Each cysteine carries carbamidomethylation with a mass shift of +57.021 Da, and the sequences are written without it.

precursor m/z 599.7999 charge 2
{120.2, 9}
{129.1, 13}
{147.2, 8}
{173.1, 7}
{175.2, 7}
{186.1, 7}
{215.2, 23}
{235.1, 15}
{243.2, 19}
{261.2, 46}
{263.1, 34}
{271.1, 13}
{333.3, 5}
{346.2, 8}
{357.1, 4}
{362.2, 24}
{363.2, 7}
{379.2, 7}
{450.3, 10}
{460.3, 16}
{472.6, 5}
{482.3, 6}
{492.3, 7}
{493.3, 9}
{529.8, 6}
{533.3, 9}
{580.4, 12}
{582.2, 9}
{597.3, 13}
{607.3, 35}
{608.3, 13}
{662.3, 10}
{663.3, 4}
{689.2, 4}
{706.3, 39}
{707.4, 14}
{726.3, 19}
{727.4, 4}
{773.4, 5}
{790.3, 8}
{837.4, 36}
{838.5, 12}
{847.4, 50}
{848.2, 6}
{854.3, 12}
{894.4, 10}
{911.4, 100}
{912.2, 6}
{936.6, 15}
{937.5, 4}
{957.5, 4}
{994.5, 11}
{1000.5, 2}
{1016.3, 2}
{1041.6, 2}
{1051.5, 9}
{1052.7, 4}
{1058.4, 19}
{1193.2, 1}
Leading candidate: FDVMVFGQAGK
Confidence in the match: firm
Alternatives: none close
Error: +0.0 ppm
Bond coverage: 7 of 10
Source protein: P2X purinoceptor 4a (p2rx4a, F8W463)
Position in protein: 322-332
Neutral mass: 1197.585 Da
Assignments: 129.1 y1-H2O; 147.2 y1; 186.1 y2-H2O; 235.1 a2; 263.1 b2; 362.2 b3; 363.2 b3 isotope; 460.3 y5; 493.3 b4; 607.3 y6; 608.3 y6 isotope; 689.2 y7-NH3; 706.3 y7; 707.4 y7 isotope; 837.4 y8; 838.5 y8 isotope; 936.6 y9; 937.5 y9 isotope; 1051.5 y10; 1052.7 y10 isotope

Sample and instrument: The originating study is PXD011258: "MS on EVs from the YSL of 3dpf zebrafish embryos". Taxonomy: Danio rerio. The study characterises extracellular vesicles (exosomes) in zebrafish using CD63-pHluorin as a marker. EVs from cultured zebrafish fibroblasts were profiled first. Then EVs from dissociated 3 dpf embryos expressing CD63-pHluorin in the yolk syncytial layer were enriched by GFP-trap and compared with a background pull-down from non-expressing control embryos. Embryos dissociated with collagenase I; exosomes isolated from supernatant by ultracentrifugation; GFP-trap enrichment; nanoLC C18 100 min gradient on Orbitrap Fusion, HCD with ion trap MS2. Recorded for this sample: material: extracellular vesicles. enzyme=trypsin. Measured on LTQ Orbitrap (HCD). Fragment tolerance: 0.5 m/z.